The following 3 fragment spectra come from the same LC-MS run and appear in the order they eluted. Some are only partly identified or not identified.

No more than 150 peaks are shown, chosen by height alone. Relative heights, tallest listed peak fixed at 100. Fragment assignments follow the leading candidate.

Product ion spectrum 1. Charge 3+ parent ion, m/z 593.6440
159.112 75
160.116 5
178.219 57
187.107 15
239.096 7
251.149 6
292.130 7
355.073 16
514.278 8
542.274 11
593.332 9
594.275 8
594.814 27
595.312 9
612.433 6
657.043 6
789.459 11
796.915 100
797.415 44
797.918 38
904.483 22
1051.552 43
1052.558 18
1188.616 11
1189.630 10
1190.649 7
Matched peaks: 789.459 (y6) | 904.483 (y7 +D) | 1051.552 (y8 +F) | 1188.616 (y9 +H) | 796.915 (y13^2) | 187.107 (b2 +SV) | 159.112 (a2) | 251.149 (int(LH)) | 292.130 (int(SGF)) | 160.116 (a2+i) | 797.415 (y13^2+i) | 797.918 (y13^2+2i) | 1052.558 (y8+i)
Likeliest peptide: SVSGFLHFDTATK(+114.04)VR 90%
Theoretical neutral mass: 1777.9111 Da | Explained intensity: 69% | Species: Homo sapiens

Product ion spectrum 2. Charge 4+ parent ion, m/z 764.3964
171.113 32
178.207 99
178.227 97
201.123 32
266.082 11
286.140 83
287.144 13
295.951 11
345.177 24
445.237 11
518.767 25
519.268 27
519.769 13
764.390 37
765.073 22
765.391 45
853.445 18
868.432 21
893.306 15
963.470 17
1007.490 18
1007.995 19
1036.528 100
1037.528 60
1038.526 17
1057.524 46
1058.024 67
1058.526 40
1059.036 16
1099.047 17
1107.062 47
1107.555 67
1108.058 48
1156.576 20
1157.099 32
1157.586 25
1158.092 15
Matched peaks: 868.432 (y7) | 1036.528 (y9 +PA) | 518.767 (y9^2) | 963.470 (y16^2) | 1057.524 (y18^2 +TS) | 1107.062 (y19^2 +V) | 1156.576 (y20^2 +V) | 171.113 (b2 +GL) | 286.140 (b3 +D) | 201.123 (int(LS)) | 345.177 (int(LSSG)) | 287.144 (b3+i) | 519.268 (y9^2+i) | 519.769 (y9^2+2i) | 1037.528 (y9+i) | 1038.526 (y9+2i) | 1058.024 (y18^2+i) | 1058.526 (y18^2+2i) | 1059.036 (y18^2+3i) | 1107.555 (y19^2+i) | 1108.058 (y19^2+2i)
Likeliest peptide: GLDLSSGLVVTSLC(+57.02)K(+114.04)SSSLPASQNNLRH 90%
Theoretical neutral mass: 3053.5564 Da | Explained intensity: 62% | Species: Homo sapiens

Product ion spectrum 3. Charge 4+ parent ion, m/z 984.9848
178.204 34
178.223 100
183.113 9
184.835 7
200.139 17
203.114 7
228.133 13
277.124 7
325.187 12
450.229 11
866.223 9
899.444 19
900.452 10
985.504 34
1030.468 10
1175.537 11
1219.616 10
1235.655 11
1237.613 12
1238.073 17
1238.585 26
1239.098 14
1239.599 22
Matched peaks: 899.444 (y8) | 450.229 (y8^2) | 1175.537 (y10 +FE) | 1030.468 (y19^2) | 1238.073 (y23^2) | 228.133 (b2 +QV) | 325.187 (b3 +P) | 200.139 (a2) | 900.452 (y8+i) | 1238.585 (y23^2+i) | 1239.098 (y23^2+2i) | 1239.599 (y23^2+3i)
Likeliest peptide: QVPLNPDLNQTK(+114.04)PGNFPSLAVSSNEFEPSNSHMVK 60%

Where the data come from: organism=Homo sapiens. Conditions of this sample: strain: HEK293T; material: cells; genotype: mysterin wild type overexpression; extract: K-ε-GG ubiquitin remnant peptide enrichment. The proteins were cleaved with trypsin. Mass spectrometer: Orbitrap Fusion Lumos. Fragmentation method: HCD.